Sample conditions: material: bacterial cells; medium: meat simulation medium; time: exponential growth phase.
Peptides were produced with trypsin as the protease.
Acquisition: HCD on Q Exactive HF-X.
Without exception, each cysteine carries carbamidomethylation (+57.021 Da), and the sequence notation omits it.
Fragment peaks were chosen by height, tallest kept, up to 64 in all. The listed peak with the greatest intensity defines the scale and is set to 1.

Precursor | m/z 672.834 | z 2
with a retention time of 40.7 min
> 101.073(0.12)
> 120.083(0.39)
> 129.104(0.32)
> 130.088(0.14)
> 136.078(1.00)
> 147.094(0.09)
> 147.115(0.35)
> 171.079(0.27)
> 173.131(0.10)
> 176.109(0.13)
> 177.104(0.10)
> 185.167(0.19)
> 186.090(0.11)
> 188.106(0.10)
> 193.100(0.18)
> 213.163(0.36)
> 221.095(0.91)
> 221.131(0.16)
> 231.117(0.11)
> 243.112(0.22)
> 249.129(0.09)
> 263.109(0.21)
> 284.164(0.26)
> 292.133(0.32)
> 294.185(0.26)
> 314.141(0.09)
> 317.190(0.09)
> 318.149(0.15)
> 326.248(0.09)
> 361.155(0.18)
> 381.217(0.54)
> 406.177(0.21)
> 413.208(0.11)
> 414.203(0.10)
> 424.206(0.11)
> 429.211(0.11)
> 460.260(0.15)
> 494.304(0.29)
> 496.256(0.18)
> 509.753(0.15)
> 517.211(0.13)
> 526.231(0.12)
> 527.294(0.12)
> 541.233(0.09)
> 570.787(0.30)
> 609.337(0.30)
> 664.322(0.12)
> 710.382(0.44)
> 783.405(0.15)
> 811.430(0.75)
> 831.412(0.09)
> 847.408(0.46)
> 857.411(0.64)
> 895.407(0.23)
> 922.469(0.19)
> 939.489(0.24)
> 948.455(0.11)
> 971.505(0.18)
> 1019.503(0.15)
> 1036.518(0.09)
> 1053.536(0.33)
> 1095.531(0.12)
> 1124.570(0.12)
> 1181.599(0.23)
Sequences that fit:
1) YGANQTTDISFK: 0.99
Share of listed intensity explained: 56%
Cleavages seen: 11 of 11
Protein match: Alanine--tRNA ligase (alaS, A0AAW9K365)
Protein positions: 266-277
Precursor neutral mass: 1343.653 Da
Peak annotations: 136.078 imm(Y), 221.095 b2, 811.430 y7, 381.217 y3, 710.382 y6, 120.083 imm(F), 147.115 y1, 1053.536 y9, 129.104 y1-H2O, 292.133 b3, 609.337 y5, 494.304 y4, 294.185 y2, 939.489 y8, 1181.599 y11, 243.112 NQ internal, 406.177 b4, 922.469 y8-NH3, 193.100 a2, 130.088 y1-NH3, 517.211 b5-NH3, 664.322 prec-NH3²⁺, 1124.570 y10, 101.073 imm(Q), 186.090 AN internal, 1036.518 y9-NH3